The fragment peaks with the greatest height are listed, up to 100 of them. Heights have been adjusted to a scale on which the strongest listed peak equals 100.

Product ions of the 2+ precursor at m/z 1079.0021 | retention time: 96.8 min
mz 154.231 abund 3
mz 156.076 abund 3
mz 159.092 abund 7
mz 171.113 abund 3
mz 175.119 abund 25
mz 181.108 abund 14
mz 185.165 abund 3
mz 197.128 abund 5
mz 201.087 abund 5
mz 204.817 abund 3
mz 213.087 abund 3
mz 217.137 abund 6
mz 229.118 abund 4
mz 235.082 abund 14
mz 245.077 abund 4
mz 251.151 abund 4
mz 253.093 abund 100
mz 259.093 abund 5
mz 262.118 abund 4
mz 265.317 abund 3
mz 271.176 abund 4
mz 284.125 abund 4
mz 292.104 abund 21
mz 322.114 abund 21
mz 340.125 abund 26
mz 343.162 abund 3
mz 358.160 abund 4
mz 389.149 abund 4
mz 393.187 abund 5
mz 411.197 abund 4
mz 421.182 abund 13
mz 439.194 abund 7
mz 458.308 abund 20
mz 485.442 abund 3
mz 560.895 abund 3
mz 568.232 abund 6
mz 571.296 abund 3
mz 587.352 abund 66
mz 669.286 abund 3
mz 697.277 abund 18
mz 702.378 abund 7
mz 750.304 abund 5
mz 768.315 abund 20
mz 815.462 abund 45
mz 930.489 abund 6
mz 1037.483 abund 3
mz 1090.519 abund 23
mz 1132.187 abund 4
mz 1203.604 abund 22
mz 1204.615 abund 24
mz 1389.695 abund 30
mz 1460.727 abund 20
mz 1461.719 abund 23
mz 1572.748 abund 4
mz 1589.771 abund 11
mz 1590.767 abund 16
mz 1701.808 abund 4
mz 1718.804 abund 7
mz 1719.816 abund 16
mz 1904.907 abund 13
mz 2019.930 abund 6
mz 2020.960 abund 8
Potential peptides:
- HDSVEEAWLC(+57.02)DIDEAVIR	99%
Chemical formula: C92H141N25O33S; Monoisotopic mass: 2155.9844 Da; Organism: Saccharomyces cerevisiae; Stretches of unproven order: A15-I17
Marked peaks:
159.09 → imm(W)
171.11 → AV internal
175.12 → y1
201.09 → EA internal
229.12 → VE internal
235.08 → b2-18
245.08 → DE internal
253.09 → b2
259.09 → EE internal
271.18 → y2-17
322.11 → b3-18
340.13 → b3
358.16 → VEE internal
389.15 → LC(+57.02)D internal
411.20 → a4
421.18 → b4-18
439.19 → b4
458.31 → y4
568.23 → b5
587.35 → y5
669.29 → a6
697.28 → b6
702.38 → y6
750.30 → b7-18
768.32 → b7
815.46 → y7
930.49 → y8
1090.52 → y9
1203.60 → y10
1204.62 → y10 13C
1460.73 → y12
1461.72 → y12 13C
1572.75 → y13-17
1589.77 → y13
1590.77 → y13 13C
1718.80 → y14
1904.91 → y16
2019.93 → y17

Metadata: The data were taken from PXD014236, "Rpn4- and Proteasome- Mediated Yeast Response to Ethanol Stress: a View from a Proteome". Sampled organism(s): Saccharomyces cerevisiae. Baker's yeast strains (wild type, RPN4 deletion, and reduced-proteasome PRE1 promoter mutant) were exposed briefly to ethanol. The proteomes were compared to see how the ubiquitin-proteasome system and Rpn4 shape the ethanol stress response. Experimental condition: medium: YPD. The proteins underwent trypsin digestion. Spectra from Q Exactive HF.